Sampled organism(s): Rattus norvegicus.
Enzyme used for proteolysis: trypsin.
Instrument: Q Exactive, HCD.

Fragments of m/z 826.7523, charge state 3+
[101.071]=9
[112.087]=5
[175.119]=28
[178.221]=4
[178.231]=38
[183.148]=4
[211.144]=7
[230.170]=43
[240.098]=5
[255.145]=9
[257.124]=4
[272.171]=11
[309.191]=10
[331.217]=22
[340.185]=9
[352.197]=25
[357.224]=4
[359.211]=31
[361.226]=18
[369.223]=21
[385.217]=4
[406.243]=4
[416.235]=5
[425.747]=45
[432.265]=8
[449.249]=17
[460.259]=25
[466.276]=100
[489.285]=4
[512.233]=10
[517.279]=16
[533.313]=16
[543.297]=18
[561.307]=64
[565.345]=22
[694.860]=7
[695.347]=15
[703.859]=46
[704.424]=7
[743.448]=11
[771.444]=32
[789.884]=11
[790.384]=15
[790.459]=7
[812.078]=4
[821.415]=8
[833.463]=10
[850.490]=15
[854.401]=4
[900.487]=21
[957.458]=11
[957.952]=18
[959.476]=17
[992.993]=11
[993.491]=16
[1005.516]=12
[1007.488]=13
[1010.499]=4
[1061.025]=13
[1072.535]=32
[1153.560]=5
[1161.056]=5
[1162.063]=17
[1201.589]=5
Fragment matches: {"175.119": "y1+ +R", "272.171": "y2+ +P", "369.223": "y3+ +P", "466.276": "y4+ +P", "565.345": "y5+ +V", "361.226": "y6++ +R", "850.490": "y7+ +E", "425.747": "y7++", "703.859": "y12++", "789.884": "y14++ +GD", "854.401": "y15++ +E", "959.476": "y17++ +PL", "359.211": "b1+ +[TMT6plex]-E", "460.259": "b2+ +T", "561.307": "b3+ +T", "771.444": "b5+ +PL", "900.487": "b6+ +E", "1072.535": "b8+ +GD", "957.458": "b15++", "255.145": "y2-NH3+", "352.197": "y3-NH3+", "449.249": "y4-NH3+", "704.424": "y6-NH3+", "833.463": "y7-NH3+", "1005.516": "y9-NH3+", "694.860": "y12-H2O++", "695.347": "y12-NH3++", "543.297": "b3-H2O+", "331.217": "a1+", "432.265": "a2+", "533.313": "a3+", "743.448": "a5+", "183.148": "PL-CO internal", "211.144": "PL internal", "257.124": "QQ internal", "340.185": "PLE internal", "385.217": "ERV internal", "512.233": "PLEGD internal", "101.071": "Q immonium", "112.087": "R-NH3 immonium", "230.170": "cleaved tag", "790.384": "y14++ 13C", "957.952": "b15++ 13C"}
Proposed peptide: [TMT6plex]-ETTPLEGDQQQGDERVPPPR (high)
Modifications: a TMT 6/10/11-plex tag on the N-terminus | Formula: C101[13C]4H169N30[15N]O38 | Precursor error: +0.1 ppm | Explained intensity: 81% | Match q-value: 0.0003 | Observed mass: 2477.235 Da | Order taken from the database: P4-L5, G7-D8, Q9-D13